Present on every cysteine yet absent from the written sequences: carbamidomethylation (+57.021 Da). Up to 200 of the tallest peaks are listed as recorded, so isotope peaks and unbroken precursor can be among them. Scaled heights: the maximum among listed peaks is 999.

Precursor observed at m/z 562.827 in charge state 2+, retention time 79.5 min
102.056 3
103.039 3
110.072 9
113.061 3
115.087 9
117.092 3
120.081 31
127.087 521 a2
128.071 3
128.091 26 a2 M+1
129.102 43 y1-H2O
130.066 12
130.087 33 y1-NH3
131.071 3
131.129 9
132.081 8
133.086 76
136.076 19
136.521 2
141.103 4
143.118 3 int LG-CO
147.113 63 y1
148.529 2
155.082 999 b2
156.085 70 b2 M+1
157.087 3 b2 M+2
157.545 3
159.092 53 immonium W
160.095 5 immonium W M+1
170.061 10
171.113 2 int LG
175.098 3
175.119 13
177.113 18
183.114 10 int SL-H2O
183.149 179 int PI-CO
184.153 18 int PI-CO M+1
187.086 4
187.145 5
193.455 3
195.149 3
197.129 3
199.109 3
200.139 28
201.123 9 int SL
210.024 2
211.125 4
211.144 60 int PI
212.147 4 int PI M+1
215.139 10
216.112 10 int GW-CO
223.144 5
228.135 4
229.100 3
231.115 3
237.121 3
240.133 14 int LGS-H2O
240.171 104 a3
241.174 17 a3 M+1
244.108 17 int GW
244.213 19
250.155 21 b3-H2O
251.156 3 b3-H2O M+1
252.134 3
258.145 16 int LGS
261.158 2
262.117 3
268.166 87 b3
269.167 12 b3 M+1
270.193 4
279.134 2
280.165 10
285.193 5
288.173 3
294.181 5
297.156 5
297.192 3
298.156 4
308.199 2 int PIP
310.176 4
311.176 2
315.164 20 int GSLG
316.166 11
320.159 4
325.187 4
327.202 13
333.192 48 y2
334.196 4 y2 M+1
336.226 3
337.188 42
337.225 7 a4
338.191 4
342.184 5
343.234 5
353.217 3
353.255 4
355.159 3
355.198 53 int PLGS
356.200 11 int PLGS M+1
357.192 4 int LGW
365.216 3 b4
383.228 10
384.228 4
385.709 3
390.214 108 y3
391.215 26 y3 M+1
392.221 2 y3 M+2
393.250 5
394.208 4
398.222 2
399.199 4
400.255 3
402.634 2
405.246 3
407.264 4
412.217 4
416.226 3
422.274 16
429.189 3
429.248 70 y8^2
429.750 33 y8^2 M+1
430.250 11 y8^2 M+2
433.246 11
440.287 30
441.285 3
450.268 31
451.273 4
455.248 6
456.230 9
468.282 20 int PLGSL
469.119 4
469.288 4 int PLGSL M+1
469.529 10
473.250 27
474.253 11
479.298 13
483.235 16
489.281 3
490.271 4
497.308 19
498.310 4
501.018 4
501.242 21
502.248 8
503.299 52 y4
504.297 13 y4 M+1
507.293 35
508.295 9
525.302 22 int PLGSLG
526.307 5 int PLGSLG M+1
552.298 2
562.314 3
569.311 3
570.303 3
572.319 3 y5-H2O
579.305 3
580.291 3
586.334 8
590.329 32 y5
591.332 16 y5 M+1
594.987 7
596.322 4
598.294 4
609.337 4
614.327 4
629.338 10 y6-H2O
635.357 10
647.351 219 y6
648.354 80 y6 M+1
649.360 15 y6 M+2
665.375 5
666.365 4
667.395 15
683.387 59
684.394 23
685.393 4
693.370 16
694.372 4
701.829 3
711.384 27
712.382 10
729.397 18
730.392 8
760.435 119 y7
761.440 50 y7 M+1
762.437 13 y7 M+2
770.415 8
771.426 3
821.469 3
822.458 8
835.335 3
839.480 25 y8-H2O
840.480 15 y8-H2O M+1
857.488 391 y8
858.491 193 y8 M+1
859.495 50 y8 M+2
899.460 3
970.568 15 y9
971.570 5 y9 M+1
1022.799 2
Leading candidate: GPIPLGSLGWK [very strong]
Formula: C54H85N13O13
Intensity explained: 79%
Bond coverage: 9 of 10
Residues whose order the peaks leave open: G1-P2

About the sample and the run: Organism(s): Homo sapiens. Sample details: material: primary macrophages; treatment: influenza A virus infection (H3N2 Udorn); time: 6 h; extract: phosphopeptide enrichment (iron affinity); method: Q Exactive positive DDA top10 HCD, 110 min gradient. Fragmentation = HCD.